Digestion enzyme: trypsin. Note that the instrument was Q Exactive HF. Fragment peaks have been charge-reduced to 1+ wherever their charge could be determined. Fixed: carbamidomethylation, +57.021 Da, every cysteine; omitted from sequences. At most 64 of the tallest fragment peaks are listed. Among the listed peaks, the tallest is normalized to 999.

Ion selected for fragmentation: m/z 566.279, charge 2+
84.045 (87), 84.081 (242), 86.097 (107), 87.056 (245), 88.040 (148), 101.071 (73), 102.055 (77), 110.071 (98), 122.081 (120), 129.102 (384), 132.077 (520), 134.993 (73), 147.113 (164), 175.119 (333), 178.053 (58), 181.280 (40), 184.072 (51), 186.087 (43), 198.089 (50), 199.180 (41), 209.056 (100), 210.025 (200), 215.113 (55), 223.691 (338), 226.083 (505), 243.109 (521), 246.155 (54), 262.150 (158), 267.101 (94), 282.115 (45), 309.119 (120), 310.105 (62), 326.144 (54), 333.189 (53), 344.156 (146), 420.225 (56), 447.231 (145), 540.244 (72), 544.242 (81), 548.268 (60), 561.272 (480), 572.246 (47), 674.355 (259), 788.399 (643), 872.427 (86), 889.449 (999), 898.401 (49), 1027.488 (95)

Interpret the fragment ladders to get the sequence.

Precursor m/z 566.279 at 2+ works out to 1130.543 Da neutral mass.

y ladder as read from the C-terminus, with water plus a proton (19.018) as the base:
y1 175.119: +156.101 = R
y2 262.150: +87.031 = S
y3 333.189: +71.039 = A
y4 447.231: +114.042 = N
y5 561.272: +114.041 = N
y6 674.355: +113.083 = L/I
y7 788.399: +114.044 = N
y8 889.449: +101.050 = T
Last y -> MH+ (whole peptide): 242.10 = possibly N + Q (order not shown)

b series, N-terminal residue first, counted from a proton (1.007):
b2 243.109: +242.102 = possibly N + Q (order not shown)
b3 344.156: +101.047 = T

Reading, N- to C-terminus: (242.102 Da)TNLNNASR (unresolved stretches are given as masses). Each L may be isoleucine.

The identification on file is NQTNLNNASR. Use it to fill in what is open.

242.102 = NQ (calculated 242.102)
Peptide mass: 1130.543 Da (calculated).

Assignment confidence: very high, 99%
Peaks accounted for:
  175.119 y1
  262.150 y2
  333.189 y3
  447.231 y4
  561.272 y5
  674.355 y6
  788.399 y7
  889.449 y8
  243.109 b2
  344.156 b3
  544.242 y5-NH3
  872.427 y8-NH3
  226.083 b2-NH3
  326.144 b3-H2O
  87.056 a1
  215.113 a2
  186.087 internal NA
  84.045 immonium Q-NH3
  86.097 immonium L/I
  101.071 immonium Q